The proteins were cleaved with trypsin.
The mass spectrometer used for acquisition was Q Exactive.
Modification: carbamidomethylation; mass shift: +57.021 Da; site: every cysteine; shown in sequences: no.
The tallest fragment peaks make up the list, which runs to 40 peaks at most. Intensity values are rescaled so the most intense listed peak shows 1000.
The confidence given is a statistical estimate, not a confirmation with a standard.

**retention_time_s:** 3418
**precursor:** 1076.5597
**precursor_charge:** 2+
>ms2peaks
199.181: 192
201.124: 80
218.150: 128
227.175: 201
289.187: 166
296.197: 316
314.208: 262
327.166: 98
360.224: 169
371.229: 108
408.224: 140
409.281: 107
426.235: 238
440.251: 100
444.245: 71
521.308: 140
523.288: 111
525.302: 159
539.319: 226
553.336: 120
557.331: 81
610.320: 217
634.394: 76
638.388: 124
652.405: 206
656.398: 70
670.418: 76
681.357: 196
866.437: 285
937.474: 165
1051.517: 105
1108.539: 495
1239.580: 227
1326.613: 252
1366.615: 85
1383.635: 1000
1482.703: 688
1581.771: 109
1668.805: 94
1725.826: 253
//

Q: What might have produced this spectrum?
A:
- IISIGSVVGSMGNAGQASYAAAK (99%)

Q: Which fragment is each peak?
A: 199.18 a2, 201.12 y2-NH3, 218.15 y2, 227.18 b2, 289.19 y3, 296.20 b3-H2O, 314.21 b3, 360.22 y4, 371.23 internal ISIG, 409.28 b4-H2O, 523.29 y5, 553.34 b6-H2O, 610.32 y6, 652.41 b7-H2O, 670.42 b7, 681.36 y7, 866.44 y9, 937.47 y10, 1051.52 y11, 1108.54 y12, 1239.58 y13, 1326.61 y14, 1366.62 y15-NH3, 1383.64 y15, 1482.70 y16, 1581.77 y17, 1668.81 y18, 1725.83 y19

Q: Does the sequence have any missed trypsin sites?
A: No missed sites.

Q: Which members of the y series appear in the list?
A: y2, y3, y4, y5, y6, y7, y9, y10, y11, y12, y13, y14, y15, y16, y17, y18 and y19.

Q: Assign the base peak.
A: m/z 1383.635 corresponds to y15, i.e. the last 15 residues (GSMGNAGQASYAAAK), charge 1+.